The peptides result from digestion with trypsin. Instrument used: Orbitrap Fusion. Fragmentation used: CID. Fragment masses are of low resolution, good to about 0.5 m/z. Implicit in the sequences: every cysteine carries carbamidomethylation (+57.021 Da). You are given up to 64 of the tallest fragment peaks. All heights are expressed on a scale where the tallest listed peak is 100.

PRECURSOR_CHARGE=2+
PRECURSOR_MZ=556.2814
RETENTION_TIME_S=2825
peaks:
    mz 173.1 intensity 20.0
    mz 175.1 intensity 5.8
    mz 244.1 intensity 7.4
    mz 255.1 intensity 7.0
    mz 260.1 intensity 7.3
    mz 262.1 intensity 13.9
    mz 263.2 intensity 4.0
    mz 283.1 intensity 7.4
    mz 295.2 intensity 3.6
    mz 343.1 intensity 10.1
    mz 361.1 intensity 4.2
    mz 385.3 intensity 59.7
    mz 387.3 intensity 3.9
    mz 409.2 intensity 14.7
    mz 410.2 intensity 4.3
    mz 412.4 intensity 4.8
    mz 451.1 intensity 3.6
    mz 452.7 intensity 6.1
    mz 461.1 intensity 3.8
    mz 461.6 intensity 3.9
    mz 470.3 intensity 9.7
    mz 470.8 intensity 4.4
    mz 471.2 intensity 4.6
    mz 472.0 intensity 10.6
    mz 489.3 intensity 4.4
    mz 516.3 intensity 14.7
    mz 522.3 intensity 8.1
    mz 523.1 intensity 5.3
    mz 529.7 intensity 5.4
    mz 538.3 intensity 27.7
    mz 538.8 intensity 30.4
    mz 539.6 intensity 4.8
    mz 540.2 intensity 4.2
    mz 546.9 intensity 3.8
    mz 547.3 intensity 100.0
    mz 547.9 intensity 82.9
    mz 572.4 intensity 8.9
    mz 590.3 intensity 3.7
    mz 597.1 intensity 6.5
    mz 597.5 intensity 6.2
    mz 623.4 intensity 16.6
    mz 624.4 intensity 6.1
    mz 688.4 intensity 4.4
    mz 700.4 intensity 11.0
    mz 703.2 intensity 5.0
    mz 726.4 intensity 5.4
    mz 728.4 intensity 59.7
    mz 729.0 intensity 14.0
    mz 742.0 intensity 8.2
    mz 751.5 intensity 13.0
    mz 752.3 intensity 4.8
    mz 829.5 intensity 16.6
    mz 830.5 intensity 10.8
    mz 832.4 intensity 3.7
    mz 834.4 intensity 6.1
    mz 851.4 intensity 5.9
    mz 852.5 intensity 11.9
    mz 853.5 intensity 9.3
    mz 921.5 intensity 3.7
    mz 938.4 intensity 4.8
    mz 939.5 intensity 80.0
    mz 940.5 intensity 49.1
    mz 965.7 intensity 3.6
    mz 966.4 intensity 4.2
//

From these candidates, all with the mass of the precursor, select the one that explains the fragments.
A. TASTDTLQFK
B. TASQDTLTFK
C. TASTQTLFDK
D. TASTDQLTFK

The answer is TASTQTLFDK, option C.

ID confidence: 99%
Peak annotations: 173.1 is b2; 244.1 is y2-H2O; 260.1 is b3; 262.1 is y2; 343.1 is b4-H2O; 361.1 is b4; 409.2 is y3; 410.2 is y3 iso1; 470.3 is y8²⁺; 489.3 is b5; 522.3 is y4; 547.3 is parent-H2O²⁺; 590.3 is b6; 623.4 is y5; 624.4 is y5 iso1; 703.2 is b7; 751.5 is y6; 752.3 is y6 iso1; 832.4 is b8-H2O; 834.4 is y7-H2O; 852.5 is y7; 921.5 is y8-H2O; 939.5 is y8; 940.5 is y8 iso1